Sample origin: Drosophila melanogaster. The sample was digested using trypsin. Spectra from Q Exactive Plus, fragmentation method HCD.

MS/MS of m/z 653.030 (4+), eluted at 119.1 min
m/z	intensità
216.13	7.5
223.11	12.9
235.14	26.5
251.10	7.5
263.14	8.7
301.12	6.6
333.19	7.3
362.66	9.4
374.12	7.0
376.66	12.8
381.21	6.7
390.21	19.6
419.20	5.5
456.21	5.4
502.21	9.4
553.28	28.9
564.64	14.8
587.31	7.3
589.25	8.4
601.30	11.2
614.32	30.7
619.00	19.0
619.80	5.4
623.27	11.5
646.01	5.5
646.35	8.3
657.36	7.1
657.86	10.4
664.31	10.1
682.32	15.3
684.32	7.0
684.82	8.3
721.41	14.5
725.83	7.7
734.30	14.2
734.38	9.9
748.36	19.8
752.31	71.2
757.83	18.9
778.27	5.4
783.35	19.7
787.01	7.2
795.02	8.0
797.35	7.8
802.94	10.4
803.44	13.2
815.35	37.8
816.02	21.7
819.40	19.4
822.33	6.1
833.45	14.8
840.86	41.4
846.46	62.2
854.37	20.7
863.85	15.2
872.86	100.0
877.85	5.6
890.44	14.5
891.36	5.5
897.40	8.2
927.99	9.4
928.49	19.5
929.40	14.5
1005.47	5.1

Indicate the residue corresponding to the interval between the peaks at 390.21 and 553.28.
That is a gap of 163.07, so it matches tyrosine (Y) (residue mass 163.06).

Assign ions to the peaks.
333.19 (y2 +WK), 390.21 (y3 +G), 553.28 (y4 +Y), 682.32 (y5 +E), 797.35 (y6 +D), 854.37 (y7 +G), 619.80 (y10²⁺ +RDL), 684.32 (y11²⁺ +E), 757.83 (y12²⁺ +M(+15.99)), 815.35 (y13²⁺ +D), 872.86 (y14²⁺ +D), 929.40 (y15²⁺ +I), 787.01 (y19³⁺), 816.02 (y20³⁺ +S), 251.10 (b2 +YS), 623.27 (b5 +KDE), 752.31 (b6 +E), 376.66 (b6²⁺), 664.31 (y5-H2O), 725.83 (y12-CH4SO²⁺), 783.35 (y13-CH4SO²⁺), 840.86 (y14-CH4SO²⁺), 863.85 (y14-H2O²⁺), 897.40 (y15-CH4SO²⁺), 734.30 (b6-H2O), 223.11 (a2), 216.13 (internal SK), 374.12 (internal DEE), 502.21 (internal KDEE), 684.82 (y11²⁺+i)

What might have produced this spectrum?
YSKDEEIDDM(+15.99)ERDLGDEYGWK
Confidence: almost certain, 99%